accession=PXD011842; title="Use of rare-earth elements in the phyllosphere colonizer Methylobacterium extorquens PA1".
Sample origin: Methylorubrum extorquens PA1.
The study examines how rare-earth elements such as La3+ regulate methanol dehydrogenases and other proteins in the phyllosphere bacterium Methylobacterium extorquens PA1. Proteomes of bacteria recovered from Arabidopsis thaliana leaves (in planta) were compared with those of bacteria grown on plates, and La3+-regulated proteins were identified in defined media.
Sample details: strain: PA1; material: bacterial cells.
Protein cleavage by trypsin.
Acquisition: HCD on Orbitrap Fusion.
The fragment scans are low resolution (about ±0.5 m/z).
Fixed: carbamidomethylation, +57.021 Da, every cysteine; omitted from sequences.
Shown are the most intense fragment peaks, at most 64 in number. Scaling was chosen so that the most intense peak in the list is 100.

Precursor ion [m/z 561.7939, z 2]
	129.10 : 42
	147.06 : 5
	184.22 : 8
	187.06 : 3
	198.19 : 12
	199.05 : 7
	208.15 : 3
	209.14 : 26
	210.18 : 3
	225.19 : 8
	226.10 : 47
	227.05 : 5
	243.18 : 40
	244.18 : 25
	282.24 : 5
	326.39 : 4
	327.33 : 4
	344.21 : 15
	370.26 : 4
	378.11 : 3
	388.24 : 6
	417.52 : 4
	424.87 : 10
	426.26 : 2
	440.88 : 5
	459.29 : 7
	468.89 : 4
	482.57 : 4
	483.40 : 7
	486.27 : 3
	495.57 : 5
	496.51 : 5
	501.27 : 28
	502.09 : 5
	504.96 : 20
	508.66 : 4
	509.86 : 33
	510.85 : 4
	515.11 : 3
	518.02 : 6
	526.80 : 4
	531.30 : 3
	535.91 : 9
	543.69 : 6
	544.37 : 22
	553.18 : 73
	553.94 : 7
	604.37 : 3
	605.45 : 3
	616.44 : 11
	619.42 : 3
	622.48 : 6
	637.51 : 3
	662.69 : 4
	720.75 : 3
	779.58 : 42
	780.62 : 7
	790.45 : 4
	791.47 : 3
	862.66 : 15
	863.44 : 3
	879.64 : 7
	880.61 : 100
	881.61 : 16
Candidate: NKTYDLGSPK, very strong, 99%
Chemical formula: C49H79N13O17
Mass error: +1.4 ppm
Share of listed intensity explained: 65%
Observed mass: 1121.573 Da
Annotation: 880.61 [y8] | 553.18 [precursor-H2O++] | 226.10 [b2-NH3 or y2-H2O] | 779.58 [y7] | 129.10 [y1-H2O] | 243.18 [b2] | 501.27 [y5] | 504.96 [y9++] | 881.61 [y8 M+1] | 862.66 [b8-NH3 or y8-H2O] | 344.21 [b3] | 616.44 [y6] | 225.19 [b2-H2O] | 483.40 [y5-H2O] | 879.64 [b8] | 780.62 [y7 M+1] | 388.24 [y4] | 622.48 [b5] | 147.06 [y1] | 502.09 [y5 M+1] | 326.39 [b3-H2O] | 370.26 [y4-H2O] | 605.45 [b5-NH3] | 604.37 [b5-H2O]